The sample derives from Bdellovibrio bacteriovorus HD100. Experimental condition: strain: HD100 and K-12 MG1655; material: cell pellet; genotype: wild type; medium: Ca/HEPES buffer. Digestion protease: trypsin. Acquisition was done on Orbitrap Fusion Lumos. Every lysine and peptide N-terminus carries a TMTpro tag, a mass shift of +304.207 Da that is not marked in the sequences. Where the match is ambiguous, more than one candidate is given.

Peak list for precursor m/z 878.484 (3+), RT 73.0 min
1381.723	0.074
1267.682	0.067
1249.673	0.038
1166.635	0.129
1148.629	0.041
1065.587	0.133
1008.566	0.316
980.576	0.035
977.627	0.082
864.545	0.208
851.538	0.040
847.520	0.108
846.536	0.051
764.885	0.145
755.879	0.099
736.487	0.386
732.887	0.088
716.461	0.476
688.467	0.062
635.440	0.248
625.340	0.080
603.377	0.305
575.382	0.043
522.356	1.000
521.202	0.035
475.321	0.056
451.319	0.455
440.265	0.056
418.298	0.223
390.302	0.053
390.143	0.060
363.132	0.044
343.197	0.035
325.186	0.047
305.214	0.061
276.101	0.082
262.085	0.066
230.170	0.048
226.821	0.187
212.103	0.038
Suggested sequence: IGQIYEGTTNM[+15.9949]QLQTIAK
How sure: 99%
Modified residues: oxidation on M11
Calculated mass: 2632.4391 Da
Bond coverage: 15 of 17
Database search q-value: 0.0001
Protein's organism: Bdellovibrio bacteriovorus
Residues whose order the peaks leave open: Y5-E6, M11-Q12
Ion assignments: y1 at 451.319; y2 at 522.356; y3 at 635.440; y4 at 736.487; y5 at 864.545; y6 at 977.627; b1 at 418.298; b2 at 475.321; b3 at 603.377; b4 at 716.461; b6 at 1008.566; b7 at 1065.587; b8 at 1166.635; b9 at 1267.682; b10 at 1381.723; y5-18 at 846.536; y5-17 at 847.520; b8-18 at 1148.629; b9-18 at 1249.673; a1 at 390.302; a3 at 575.382; a4 at 688.467; a6 at 980.576; int. NM[+15.9949] at 262.085; int. M[+15.9949]Q at 276.101; int. LQT-18 at 325.186; int. LQT at 343.197; int. TNM[+15.9949] at 363.132; int. NM[+15.9949]Q at 390.143; cleaved tag at 305.214